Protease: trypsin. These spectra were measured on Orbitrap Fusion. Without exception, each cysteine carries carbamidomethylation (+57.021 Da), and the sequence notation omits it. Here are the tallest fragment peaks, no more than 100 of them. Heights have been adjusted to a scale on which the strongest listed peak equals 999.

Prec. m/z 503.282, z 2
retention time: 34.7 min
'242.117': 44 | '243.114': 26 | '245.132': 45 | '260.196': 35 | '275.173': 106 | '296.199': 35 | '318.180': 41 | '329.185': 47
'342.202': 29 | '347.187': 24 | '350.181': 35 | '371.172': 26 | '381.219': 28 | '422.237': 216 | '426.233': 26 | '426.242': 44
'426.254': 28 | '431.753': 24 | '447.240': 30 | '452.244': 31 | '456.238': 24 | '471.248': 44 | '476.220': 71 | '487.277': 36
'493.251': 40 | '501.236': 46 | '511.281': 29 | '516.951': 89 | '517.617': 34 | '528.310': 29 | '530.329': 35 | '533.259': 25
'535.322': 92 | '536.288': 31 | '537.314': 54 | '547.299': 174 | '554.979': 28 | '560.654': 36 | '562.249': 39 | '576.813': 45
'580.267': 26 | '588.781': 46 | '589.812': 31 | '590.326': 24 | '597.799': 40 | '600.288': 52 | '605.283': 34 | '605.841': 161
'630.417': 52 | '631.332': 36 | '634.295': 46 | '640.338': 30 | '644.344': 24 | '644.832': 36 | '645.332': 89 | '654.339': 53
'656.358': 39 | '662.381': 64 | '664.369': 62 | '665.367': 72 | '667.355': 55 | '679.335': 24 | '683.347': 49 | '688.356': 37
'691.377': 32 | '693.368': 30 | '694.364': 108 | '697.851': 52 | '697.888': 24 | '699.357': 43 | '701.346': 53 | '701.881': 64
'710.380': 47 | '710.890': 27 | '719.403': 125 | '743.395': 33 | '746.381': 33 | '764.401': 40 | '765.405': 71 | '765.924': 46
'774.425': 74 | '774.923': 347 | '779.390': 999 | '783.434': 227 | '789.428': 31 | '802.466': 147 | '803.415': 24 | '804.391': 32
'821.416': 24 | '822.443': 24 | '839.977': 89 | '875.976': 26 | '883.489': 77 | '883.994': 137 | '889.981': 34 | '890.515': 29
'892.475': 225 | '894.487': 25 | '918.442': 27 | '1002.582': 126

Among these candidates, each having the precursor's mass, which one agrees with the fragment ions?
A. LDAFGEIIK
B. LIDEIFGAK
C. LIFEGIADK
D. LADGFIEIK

B, LIDEIFGAK. How many b and y ions match? 3 for A, 8 for B, 2 for C and 3 for D.

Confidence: almost certain, 99%
Annotation: {"275.17": "y_3", "318.18": "int(IFG)", "342.20": "b_3", "422.24": "y_4", "471.25": "b_4", "535.32": "y_5", "664.37": "y_6", "779.39": "y_7", "892.48": "y_8"}